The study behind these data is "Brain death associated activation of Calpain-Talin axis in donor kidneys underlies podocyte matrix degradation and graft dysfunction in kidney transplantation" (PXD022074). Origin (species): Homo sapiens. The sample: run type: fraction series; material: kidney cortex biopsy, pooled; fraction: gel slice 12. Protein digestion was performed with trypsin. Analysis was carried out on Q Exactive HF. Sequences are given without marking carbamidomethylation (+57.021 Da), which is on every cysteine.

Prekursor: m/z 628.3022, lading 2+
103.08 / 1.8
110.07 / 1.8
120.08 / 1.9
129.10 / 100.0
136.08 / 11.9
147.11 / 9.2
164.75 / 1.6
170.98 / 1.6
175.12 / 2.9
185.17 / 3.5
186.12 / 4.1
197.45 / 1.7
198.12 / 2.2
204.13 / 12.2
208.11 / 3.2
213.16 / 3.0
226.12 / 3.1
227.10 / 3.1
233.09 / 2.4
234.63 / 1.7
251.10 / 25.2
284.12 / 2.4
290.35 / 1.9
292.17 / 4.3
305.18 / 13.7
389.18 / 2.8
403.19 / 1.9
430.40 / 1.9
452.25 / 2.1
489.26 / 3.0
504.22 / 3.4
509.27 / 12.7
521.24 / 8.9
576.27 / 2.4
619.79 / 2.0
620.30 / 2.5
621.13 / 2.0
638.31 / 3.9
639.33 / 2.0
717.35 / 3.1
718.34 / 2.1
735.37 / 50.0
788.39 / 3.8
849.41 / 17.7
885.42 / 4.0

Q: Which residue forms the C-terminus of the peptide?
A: K = lysine.

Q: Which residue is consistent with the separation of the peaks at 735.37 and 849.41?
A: Gap of 114.04 observed, consistent with residue mass 114.04 for asparagine (N).

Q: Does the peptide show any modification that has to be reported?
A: No modification to report.

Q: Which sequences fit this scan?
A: DYKNPEGFTGK
Certainty: secure

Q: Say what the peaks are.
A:
y1 147.11
y2 204.13
y3 305.18
y4 452.25
y5 509.27
y7 735.37
y8 849.41
y9++ 489.26
b4 521.24
y1-H2O 129.10
y2-H2O 186.12
y7-H2O 717.35
y7-NH3 718.34
b3-H2O 389.18
a2 251.10
p-NH3++ 619.79
internal PE 227.10
internal PEG 284.12
internal YK 292.17
imm F 120.08
imm Y 136.08
p-NH3++ isotope 620.30